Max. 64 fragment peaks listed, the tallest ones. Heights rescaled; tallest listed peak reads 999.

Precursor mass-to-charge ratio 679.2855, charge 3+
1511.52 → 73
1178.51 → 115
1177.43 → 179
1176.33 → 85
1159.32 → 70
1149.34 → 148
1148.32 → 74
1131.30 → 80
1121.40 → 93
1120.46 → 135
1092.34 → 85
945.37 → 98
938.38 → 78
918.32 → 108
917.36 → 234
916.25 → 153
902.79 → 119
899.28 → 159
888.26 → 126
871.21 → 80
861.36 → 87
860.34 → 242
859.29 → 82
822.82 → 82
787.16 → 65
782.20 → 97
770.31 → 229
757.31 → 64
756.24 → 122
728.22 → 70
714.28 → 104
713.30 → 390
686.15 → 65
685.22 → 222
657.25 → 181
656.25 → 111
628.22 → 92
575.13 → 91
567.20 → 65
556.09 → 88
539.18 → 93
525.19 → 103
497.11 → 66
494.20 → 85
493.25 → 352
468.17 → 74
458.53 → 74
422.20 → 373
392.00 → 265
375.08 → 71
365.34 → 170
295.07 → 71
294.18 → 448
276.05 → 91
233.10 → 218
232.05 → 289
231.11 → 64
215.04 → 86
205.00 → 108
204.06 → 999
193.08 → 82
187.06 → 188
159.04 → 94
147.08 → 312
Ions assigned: y1 +K at 147.08 | y2 +F at 294.18 | y4 +GA at 422.20 | y5 +A at 493.25 | y6 +Y at 656.25 | y7 +G at 713.30 | y8 +F at 860.34 | y10 +PY at 1120.46 | y14^2+ at 822.82 | y15^2+ +C(+57.02) at 902.79 | y16^2+ +A at 938.38 | b2 +C(+57.02)A at 232.05 | b3 +C(+57.02) at 392.00 | b6 +SNH(+57.02) at 787.16 | b7 +E at 916.25 | b7^2+ at 458.53 | b9 +PY at 1176.33 | b16^2+ at 945.37 | y2-H2O at 276.05 | b3-NH3 at 375.08 | b5-H2O at 575.13 | b7-NH3 at 899.28 | b9-NH3 at 1159.32 | a2 at 204.06 | a7 at 888.26 | y13-H2O^2+ or b6-NH3 at 770.31 | y5 M+1 at 494.20 | y7 M+1 at 714.28 | y8 M+1 at 861.36 | y10 M+1 at 1121.40
Peptide candidates:
- C(+57.02)AC(+57.02)SNH(+57.02)EPYFGYAGAFK, moderate
Observed mass: 2034.835 Da

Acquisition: The digest was prepared with trypsin. The spectra were recorded with HCD fragmentation. Low-resolution MS/MS; allow 0.5 m/z on fragment masses.